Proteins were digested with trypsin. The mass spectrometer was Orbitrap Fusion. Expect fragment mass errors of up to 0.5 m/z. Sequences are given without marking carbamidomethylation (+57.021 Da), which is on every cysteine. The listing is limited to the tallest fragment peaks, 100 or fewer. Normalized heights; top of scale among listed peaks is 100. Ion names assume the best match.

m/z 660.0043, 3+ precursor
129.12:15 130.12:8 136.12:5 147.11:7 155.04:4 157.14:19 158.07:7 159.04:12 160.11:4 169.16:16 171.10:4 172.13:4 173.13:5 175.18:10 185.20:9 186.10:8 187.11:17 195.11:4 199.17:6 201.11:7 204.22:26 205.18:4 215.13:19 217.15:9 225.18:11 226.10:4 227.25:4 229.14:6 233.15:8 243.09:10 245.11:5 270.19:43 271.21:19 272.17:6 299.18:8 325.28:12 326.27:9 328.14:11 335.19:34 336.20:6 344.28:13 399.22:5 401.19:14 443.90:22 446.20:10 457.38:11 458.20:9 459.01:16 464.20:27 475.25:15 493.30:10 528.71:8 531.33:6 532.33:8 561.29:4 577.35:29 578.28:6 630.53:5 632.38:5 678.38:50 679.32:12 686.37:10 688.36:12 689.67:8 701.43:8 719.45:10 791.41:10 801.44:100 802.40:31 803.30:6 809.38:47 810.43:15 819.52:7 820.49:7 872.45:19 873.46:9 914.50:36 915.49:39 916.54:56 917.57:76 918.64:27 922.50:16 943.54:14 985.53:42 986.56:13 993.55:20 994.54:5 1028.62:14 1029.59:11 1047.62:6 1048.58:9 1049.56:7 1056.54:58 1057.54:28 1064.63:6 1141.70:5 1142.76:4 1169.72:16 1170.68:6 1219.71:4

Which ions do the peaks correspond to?
147.11 = y1 +K | 204.22 = y2 +G | 335.19 = y3 +M | 464.20 = y4 +E | 577.35 = y5 +L | 678.38 = y6 +T | 809.38 = y7 +M | 922.50 = y8 +L | 993.55 = y9 +A | 1064.63 = y10 +A | 215.13 = b2 +IT | 344.28 = b3 +E | 686.37 = b6 +RAD | 801.44 = b7 +D | 401.19 = b7++ | 914.50 = b8 +I | 985.53 = b9 +A | 493.30 = b9++ | 1056.54 = b10 +A | 528.71 = b10++ | 1169.72 = b11 +L | 701.43 = b13++ +MT | 916.54 = b17++ | 129.12 = y1-H2O | 446.20 = y4-H2O | 791.41 = y7-H2O | 187.11 = y2-NH3 or a2 | 578.28 = y5 13C | 679.32 = y6 13C | 802.40 = b7 13C | 810.43 = y7 13C | 986.56 = b9 13C | 994.54 = y9 13C | 1057.54 = b10 13C | 1170.68 = b11 13C

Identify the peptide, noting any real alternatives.
ITERADDIAALMTLEMGK
Est. probability: 0.99